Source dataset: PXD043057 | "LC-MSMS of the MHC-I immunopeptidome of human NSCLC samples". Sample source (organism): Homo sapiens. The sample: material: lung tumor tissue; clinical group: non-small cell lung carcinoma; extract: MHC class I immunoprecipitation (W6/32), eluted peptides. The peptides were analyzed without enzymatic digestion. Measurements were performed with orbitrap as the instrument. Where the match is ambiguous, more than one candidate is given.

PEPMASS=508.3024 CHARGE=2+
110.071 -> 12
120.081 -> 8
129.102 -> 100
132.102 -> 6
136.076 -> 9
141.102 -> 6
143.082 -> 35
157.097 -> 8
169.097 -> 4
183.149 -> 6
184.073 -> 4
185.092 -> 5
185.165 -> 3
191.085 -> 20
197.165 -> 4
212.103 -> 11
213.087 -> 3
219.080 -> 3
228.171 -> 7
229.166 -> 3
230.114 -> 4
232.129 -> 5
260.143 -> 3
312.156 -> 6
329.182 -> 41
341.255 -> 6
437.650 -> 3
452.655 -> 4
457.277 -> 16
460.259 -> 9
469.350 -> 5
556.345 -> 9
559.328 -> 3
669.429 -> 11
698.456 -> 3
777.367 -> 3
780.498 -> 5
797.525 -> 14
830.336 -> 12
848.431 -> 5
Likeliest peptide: SMKIVKPNV, high
Theoretical neutral mass: 1014.5896 Da
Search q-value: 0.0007
Protein: Myoferlin (MYOF, Q9NZM1)
Labelled peaks: 232.129 y2 | 329.182 y3 | 457.277 y4 | 556.345 y5 | 669.429 y6 | 797.525 y7 | 219.080 b2 | 460.259 b4 | 559.328 b5 | 312.156 y3-17 | 780.498 y7-17 | 191.085 a2 | 341.255 int. KIV | 469.350 int. KIVK